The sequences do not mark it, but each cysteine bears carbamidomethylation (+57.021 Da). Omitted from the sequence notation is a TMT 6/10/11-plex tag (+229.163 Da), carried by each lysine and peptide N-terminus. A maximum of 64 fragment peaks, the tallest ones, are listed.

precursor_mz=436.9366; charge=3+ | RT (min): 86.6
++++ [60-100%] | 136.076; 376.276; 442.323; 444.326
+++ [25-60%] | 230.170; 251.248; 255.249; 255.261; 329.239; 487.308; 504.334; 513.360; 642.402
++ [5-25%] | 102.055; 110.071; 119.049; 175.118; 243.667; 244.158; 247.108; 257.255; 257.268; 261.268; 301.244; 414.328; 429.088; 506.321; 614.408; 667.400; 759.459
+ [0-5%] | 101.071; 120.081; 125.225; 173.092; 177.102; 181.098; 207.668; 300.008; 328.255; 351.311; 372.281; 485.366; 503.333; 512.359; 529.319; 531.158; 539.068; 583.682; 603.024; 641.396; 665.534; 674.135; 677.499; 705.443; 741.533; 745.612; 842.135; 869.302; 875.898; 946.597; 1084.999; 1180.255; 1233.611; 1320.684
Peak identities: imm(Y) 136.076, b2 442.323, y1 376.276, b1 329.239, b3 513.360, b4 642.402, tag ion 230.170, y2-NH3 487.308, y2 504.334, a1 301.244, a4 614.408, imm(E) 102.055, a2 414.328, y2-NH3 2+ 244.158, y3 667.400, a3 485.366, imm(Q) 101.071
Interpretation: VIAEYQK
Chance of being right: 98%
Alternative assignments: n/a
Monoisotopic mass: 1307.7855 Da
Mass error: +1.9 ppm
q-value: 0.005
Taxon: Cyprinodon variegatus
Observed mass: 1307.788 Da
Order not shown by the fragments: none

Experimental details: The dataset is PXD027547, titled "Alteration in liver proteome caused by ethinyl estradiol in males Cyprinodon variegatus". The sample was obtained from Cyprinodon variegatus. The sample was digested using trypsin. Instrument = LTQ Orbitrap Elite.